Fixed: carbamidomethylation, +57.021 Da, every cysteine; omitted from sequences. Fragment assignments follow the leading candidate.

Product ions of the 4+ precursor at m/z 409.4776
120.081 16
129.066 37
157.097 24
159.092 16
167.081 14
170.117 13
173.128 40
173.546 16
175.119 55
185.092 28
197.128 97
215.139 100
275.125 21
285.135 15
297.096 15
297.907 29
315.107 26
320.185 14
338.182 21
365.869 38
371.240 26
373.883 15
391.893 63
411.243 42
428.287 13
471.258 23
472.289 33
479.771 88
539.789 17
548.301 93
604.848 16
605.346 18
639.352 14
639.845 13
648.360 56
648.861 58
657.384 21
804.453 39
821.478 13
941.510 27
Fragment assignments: y1 +R (175.119), y3 +PV (371.240), y6 +FFR (821.478), y6^2 (411.243), y7^2 +H (479.771), y7^3 (320.185), y8^2 +H (548.301), y8^3 (365.869), y9^2 +I (604.848), y10^2 +S (648.360), y5-NH3 (657.384), y6-NH3 (804.453), y7-NH3 (941.510), y7-NH3^2 (471.258), y8-NH3^2 (539.789), y10-H2O^2 (639.352), y10-NH3^2 (639.845), a2 (215.139), int PS-CO (157.097), int PS-H2O (167.081), int PS (185.092), int PV (197.128), int HH (275.125), int HF (285.135), int SIH (338.182), imm F (120.081), y9^2 M+1 (605.346), y10^2 M+1 (648.861)
Putative peptide: EIPSIHHFFRPVR (0.99)
PTMs: none; Calculated mass: 1633.8841 Da; Mass error: -1.7 ppm; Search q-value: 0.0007

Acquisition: The peptides result from digestion with trypsin. Spectrometer: Orbitrap Fusion.